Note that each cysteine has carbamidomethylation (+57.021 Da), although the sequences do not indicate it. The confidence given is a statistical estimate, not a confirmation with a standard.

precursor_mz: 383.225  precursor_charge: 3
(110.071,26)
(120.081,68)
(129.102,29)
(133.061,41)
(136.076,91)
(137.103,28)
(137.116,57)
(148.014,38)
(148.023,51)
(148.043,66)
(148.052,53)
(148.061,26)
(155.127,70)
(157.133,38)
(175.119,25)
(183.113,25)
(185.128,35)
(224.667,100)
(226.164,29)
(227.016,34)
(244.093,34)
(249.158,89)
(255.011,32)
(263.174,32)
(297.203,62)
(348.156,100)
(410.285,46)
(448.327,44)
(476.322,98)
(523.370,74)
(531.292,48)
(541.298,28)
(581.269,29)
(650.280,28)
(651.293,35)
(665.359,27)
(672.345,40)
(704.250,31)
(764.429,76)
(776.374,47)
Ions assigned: none
Peptide: none found
Measured neutral mass: 1146.653 Da

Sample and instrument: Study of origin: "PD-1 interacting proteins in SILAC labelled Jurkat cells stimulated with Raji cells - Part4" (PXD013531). Organism(s): Homo sapiens. Sample conditions: strain: Jurkat T cells with heavy-labelled Raji B cells; material: PD-1-OST affinity-purified complexes from cell lysate; extract: Strep-Tactin affinity purification. Protease for the digest: trypsin. Measurements were performed with Orbitrap Fusion Lumos as the instrument. The software merged each recognised isotope cluster into one peak at charge 1.